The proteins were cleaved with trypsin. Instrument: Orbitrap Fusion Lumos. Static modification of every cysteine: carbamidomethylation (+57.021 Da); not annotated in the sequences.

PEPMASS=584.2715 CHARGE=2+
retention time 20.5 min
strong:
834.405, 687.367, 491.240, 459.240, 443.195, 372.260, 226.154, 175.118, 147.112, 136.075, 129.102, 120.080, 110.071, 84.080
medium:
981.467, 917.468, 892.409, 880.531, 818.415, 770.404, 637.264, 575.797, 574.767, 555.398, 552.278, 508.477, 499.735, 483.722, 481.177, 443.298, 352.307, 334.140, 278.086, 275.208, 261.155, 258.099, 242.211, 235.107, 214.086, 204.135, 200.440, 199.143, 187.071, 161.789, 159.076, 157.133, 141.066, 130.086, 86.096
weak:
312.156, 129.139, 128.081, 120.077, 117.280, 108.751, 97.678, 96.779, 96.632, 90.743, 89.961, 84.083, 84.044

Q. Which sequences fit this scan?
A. ADFM(ox)EDAPKK
Confidence: near certain
Next best: none

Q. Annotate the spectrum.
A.
y1 147.112
y2 275.208
y3 372.260
y4 443.298
y6 687.367
y7 834.405
y8 981.467
y8²⁺ 491.240
b2 187.071
b3 334.140
b4 481.177
y1-H2O 129.102
y1-NH3 130.086
y7-CH4SO 770.404
y8-CH4SO 917.468
y8-CH4SO²⁺ 459.240
a2 159.076
Imm-E-H2O 84.044
Imm-K-NH3 84.080
Imm-F 120.080

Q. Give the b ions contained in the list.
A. b2, b3 and b4.

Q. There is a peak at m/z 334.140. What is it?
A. The peak at m/z 334.140 is the ion b3, which here means the first 3 residues (ADF), charge 1+.